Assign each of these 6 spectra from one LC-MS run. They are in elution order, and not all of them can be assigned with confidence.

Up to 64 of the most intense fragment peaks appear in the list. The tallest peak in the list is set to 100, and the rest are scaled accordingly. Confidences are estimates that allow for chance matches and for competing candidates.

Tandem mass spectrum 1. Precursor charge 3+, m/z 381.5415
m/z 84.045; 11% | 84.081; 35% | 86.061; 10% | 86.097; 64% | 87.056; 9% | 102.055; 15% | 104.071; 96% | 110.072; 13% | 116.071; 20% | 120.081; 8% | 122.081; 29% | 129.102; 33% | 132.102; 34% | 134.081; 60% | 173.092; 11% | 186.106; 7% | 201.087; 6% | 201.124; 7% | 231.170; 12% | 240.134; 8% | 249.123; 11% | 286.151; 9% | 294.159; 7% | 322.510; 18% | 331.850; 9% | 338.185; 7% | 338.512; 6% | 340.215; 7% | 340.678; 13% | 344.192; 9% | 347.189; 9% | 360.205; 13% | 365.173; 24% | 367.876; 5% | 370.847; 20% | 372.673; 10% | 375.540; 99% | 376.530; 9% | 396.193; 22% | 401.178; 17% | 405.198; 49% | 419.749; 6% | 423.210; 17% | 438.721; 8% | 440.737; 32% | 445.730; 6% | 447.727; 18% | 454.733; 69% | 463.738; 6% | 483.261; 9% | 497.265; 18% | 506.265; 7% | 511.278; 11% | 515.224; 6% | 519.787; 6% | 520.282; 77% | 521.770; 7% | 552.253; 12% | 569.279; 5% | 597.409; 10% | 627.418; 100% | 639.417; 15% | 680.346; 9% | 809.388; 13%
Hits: no confident match

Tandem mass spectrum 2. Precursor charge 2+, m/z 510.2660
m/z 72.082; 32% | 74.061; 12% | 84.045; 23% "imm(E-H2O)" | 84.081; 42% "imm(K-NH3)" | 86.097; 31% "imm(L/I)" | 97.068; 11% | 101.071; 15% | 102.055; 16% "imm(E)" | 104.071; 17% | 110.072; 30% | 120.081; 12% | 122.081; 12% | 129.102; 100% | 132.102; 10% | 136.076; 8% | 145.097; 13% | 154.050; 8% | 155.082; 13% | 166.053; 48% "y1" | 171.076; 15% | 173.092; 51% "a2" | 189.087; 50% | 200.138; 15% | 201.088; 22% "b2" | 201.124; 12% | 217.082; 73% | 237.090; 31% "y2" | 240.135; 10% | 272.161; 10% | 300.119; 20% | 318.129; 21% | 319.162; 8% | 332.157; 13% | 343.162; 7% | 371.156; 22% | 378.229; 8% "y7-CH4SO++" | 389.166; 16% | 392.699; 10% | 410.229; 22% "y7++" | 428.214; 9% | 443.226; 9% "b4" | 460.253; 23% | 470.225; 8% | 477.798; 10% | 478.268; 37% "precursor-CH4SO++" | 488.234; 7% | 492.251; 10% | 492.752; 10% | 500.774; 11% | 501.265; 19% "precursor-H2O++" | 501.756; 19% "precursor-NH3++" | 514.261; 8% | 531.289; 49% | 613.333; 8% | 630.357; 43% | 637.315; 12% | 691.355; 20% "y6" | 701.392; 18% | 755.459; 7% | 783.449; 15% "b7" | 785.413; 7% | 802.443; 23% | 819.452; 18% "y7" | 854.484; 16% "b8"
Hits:
1. AEKNRLAAM[+15.9949] - 65%

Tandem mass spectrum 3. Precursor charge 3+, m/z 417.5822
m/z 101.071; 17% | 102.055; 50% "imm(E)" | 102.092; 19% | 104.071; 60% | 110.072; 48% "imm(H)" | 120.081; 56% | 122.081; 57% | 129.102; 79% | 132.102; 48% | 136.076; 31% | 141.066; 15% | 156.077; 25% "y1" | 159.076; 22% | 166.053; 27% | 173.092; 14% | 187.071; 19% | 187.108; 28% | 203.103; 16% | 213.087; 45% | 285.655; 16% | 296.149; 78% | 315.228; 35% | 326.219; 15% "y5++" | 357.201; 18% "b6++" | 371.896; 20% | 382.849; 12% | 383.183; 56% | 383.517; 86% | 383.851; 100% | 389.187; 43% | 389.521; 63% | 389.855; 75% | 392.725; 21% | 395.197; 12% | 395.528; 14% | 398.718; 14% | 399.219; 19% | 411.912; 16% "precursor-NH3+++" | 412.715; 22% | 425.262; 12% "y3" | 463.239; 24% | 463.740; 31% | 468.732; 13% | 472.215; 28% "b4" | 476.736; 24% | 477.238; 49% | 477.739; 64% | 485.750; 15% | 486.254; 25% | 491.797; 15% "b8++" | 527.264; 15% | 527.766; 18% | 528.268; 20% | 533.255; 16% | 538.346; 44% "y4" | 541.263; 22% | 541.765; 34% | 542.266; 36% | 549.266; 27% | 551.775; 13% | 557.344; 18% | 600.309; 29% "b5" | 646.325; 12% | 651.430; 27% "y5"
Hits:
1. REGEKLIRLH - 90%
Molecular formula: C54H95N19O15
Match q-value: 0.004

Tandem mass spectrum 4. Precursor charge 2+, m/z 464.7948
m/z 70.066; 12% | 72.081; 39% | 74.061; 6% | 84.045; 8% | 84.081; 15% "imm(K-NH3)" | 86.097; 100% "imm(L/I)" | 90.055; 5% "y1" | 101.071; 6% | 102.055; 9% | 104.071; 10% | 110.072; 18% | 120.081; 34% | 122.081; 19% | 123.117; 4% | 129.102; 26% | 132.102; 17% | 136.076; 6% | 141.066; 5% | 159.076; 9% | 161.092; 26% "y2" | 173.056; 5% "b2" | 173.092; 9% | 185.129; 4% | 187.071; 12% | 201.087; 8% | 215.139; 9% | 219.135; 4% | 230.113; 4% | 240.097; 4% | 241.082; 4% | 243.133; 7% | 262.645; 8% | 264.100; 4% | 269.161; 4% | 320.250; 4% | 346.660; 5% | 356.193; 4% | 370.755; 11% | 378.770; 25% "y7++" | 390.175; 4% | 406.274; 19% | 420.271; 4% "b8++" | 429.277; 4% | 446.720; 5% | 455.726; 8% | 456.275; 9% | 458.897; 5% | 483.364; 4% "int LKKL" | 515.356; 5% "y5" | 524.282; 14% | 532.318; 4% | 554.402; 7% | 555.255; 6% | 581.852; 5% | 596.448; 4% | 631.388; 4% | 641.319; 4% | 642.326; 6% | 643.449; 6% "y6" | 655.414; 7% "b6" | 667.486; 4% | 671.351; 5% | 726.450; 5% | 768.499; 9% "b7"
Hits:
1. GDLKKLIAA - 90%
Molecular formula: C42H77N11O12
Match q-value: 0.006

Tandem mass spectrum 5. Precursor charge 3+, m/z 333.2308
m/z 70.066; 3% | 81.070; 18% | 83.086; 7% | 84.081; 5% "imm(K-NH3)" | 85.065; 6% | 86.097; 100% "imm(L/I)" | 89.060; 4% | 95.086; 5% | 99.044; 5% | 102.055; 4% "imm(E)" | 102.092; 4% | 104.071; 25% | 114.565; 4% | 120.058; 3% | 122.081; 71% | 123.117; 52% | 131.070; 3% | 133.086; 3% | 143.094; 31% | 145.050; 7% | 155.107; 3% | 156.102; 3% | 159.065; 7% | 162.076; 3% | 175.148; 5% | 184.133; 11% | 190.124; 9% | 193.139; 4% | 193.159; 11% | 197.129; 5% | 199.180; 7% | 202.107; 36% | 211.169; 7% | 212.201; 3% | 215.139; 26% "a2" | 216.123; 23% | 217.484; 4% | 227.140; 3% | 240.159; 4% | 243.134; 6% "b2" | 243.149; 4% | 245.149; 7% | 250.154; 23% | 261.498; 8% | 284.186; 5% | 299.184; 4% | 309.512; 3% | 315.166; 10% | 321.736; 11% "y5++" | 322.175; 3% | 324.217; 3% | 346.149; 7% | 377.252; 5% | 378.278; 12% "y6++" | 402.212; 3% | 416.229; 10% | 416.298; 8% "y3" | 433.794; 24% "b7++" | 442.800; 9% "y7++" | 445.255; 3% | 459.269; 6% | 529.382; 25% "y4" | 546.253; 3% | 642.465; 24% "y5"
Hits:
1. LELILKRL - 95%
Molecular formula: C47H88N12O11
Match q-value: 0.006

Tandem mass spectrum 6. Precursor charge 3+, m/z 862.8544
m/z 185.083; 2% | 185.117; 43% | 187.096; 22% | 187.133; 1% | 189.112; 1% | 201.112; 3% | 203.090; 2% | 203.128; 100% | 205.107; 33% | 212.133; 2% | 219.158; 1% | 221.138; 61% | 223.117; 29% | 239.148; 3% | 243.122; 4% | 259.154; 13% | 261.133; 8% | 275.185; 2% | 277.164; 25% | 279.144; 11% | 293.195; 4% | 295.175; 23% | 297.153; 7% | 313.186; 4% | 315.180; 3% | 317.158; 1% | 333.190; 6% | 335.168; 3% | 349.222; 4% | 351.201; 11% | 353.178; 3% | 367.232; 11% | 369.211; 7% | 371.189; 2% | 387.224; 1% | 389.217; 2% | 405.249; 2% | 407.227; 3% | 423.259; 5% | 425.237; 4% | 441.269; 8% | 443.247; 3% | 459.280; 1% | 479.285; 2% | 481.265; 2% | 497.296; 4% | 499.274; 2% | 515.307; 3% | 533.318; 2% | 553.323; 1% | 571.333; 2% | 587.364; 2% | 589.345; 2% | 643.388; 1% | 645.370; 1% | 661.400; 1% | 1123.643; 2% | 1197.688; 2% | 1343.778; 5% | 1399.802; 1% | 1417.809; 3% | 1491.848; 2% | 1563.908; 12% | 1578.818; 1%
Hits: no reliable match

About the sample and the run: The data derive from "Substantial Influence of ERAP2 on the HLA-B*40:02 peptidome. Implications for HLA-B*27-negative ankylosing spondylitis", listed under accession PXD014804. Source organism: Homo sapiens. Experimental condition: strain: HMy2.C1R transfected with HLA-B*40:02; material: B lymphoblastoid cells; extract: HLA class I-bound peptides (W6/32 immunoaffinity, acid elution). The samples were not digested with a protease. Instrument and fragmentation method: Q Exactive, HCD.